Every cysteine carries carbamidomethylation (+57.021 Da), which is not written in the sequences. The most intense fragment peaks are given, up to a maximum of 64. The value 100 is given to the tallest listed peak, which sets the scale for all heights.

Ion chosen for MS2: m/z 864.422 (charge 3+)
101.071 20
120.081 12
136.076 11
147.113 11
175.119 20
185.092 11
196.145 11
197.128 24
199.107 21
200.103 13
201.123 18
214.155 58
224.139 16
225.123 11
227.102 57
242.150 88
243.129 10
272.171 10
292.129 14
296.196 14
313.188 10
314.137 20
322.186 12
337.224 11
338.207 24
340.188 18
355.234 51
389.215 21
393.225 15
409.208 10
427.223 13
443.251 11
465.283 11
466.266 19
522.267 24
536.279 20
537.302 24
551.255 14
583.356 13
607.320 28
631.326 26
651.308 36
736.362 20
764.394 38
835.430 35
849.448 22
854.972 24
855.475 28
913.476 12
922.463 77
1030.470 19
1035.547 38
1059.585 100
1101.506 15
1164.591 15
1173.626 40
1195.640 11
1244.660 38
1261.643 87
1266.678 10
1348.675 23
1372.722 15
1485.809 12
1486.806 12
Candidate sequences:
1) LSLESEGAGEGAAASPELSALEEAFR	almost certain
Molecular formula: C110H175N29O43
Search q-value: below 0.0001
Taxon: Homo sapiens
Order not shown by the fragments: L1-S2, L3-E4, S5-G11
Marked peaks:
1261.643,y11
922.463,y8
764.394,y6
1035.547,y9
651.308,y5
835.430,y7
631.326,y11++
522.267,y4
1348.675,y12
314.137,internal SPE
175.119,y1
1030.470,b11
340.188,internal PEL
201.123,b2
1101.506,b12
1164.591,y10
393.225,y3
296.196,b3-H2O
200.103,internal GAA
322.186,y2
120.081,F immonium
443.251,b4

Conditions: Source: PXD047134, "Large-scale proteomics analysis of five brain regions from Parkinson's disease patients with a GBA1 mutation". Species of origin: Homo sapiens. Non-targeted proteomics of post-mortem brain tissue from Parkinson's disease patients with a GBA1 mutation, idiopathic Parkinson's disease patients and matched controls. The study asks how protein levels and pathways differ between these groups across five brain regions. Recorded for this sample: material: brain tissue; clinical group: idiopathic Parkinson's disease. Protease used: trypsin. Spectra were recorded on Q Exactive HF using HCD fragmentation.